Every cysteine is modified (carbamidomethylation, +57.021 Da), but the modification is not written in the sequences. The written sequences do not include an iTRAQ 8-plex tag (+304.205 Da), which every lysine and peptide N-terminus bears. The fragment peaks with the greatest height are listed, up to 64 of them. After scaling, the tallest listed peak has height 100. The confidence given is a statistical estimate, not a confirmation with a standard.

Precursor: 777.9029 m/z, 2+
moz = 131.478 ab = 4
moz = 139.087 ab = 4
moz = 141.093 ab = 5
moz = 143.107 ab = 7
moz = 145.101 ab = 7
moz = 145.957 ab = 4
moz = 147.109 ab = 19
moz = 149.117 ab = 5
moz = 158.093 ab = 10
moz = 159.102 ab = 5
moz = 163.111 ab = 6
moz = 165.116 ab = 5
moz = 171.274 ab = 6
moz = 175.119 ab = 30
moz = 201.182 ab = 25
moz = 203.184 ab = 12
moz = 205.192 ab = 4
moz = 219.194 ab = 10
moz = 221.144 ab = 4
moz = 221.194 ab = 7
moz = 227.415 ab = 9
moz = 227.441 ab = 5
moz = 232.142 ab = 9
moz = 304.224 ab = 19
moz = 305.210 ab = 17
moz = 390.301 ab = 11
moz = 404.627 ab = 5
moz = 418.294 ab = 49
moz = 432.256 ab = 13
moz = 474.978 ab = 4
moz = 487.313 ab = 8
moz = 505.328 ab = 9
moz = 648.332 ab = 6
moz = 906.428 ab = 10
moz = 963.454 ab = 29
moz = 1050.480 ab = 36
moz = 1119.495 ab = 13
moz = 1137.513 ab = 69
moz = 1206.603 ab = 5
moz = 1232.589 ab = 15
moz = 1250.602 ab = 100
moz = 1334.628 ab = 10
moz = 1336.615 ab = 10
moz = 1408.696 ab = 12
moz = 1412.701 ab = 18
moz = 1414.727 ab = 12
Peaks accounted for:
  1137.513 y13
  418.294 b1
  1050.480 y12
  175.119 y1
  963.454 y11
  1119.495 y13-H2O
  432.256 y4
  390.301 a1
  906.428 y10
  158.093 y1-NH3
  505.328 b2
  232.142 y2
  487.313 b2-H2O
  648.332 y6
Sequences that fit: {"LSSGGGGSSETVGR": "near certain, 99%"}
Molecular formula: C55[13C]7H107N20[15N]O25; Calculated mass: 1553.7952 Da; Share of listed intensity explained: 44%; Bonds covered: 8 of 13; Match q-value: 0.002; Neutral mass: 1553.791 Da; Order taken from the database: G5-S8, S9-E10, T11-V12

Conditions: Biological source: Capra hircus. Digestion enzyme: trypsin. The experiment used Q Exactive HF as its mass spectrometer.